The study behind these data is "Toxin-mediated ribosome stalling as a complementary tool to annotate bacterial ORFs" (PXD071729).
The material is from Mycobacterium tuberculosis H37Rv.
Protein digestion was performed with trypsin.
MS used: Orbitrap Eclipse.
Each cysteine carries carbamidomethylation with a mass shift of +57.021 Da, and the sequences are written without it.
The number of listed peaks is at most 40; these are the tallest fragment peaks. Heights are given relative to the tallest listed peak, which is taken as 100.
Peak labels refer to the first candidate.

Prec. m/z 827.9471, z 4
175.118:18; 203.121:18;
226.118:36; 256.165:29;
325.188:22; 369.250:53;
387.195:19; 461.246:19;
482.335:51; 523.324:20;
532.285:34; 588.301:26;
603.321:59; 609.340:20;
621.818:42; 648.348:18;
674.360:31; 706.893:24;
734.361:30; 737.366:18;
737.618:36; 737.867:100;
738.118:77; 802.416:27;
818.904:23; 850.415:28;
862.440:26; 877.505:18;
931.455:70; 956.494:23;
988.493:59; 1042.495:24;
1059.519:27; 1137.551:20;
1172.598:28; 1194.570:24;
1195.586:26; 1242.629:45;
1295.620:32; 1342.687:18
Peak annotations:
* 175.12 = y1 +R
* 461.25 = y5
* 532.29 = y6 +A
* 603.32 = y7 +A
* 674.36 = y8 +A
* 802.42 = y9 +Q
* 1242.63 = y13
* 621.82 = y13²⁺
* 988.49 = y20²⁺
* 956.49 = y29³⁺
* 523.32 = b5-H2O
* 325.19 = internal-PQV
* 609.34 = internal-PQVNAV
Match: VLQTVALPQVNAVPQQGHSVPPVM(ox)QAAAAASGR, high
Mods: oxidation on M24; Chemical formula: C143H238N44O44S; Mass error: +4.0 ppm; Explained intensity: 32%; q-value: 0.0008; Protein match: Chaperone MoxR1 (moxR1, Q79FN7); Measured neutral mass: 3307.759 Da
Probably mixed in: MVQTGSSLSDLASAMR, charge 2, m/z 827.40; its peaks: y6 648.35, y8 850.42, y11 1137.55, y13 1295.62